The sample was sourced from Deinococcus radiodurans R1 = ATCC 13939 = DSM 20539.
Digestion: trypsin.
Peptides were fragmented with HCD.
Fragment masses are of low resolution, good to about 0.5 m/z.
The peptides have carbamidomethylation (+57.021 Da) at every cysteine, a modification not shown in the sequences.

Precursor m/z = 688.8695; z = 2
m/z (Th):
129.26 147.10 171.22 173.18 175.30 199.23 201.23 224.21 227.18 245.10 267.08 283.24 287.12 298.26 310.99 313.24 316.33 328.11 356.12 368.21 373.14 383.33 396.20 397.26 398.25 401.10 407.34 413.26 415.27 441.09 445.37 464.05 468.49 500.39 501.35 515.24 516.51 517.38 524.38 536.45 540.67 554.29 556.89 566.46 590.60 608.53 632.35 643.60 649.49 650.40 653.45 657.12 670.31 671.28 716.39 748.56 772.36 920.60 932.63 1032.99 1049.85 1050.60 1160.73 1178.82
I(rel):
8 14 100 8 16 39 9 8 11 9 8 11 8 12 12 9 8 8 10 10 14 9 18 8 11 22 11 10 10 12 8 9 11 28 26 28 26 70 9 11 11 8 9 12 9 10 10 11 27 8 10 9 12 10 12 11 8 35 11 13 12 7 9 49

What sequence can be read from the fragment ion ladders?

The neutral mass calculated from the precursor m/z 688.8695 and charge 2+ is 1375.724 Da.

y ladder (C-terminus first), start = water + proton (19.018):
y1 147.10: +128.08 = K/Q
y3 407.34: +260.24 = possibly E + M, or F + L/I, or L/I + M(+15.99), or P + Y (order not shown)
y4 536.45: +129.11 = E
y5 649.49: +113.04 = L/I
y6 748.56: +99.07 = V
y8 920.60: +172.04 = possibly A + T, or D + G (order not shown)
y9 1049.85: +129.25 = E
y10 1178.82: +128.97 = E
Subtract the last y ion from the whole peptide (MH+): 197.91 = possibly P + T, or V + V (order not shown)

Stepping through the b ions from the N-terminus, beginning from a proton (1.007):
b2 199.23: +198.22 = possibly P + T, or V + V (order not shown)
b3 328.11: +128.88 = E

From these steps alone: [198.22 Da]EE[172.04 Da]VLE[260.24 Da](K/Q). Read L as L or I.

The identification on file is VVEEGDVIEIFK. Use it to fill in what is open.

VV accounts for the 198.22 gap (calc. 198.137).
GD accounts for the 172.04 gap (calc. 172.048).
IF accounts for the 260.24 gap (calc. 260.152).
Peptide mass: 1375.723 Da (calculated).

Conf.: 99%
Annotated peaks: 129.26 = y1-H2O | 147.10 = y1 | 171.22 = a2 | 199.23 = b2 | 328.11 = b3 | 407.34 = y3 | 536.45 = y4 | 632.35 = y5-NH3 | 649.49 = y5 | 650.40 = y5 isotope | 748.56 = y6 | 920.60 = y8 | 1049.85 = y9 | 1160.73 = y10-H2O | 1178.82 = y10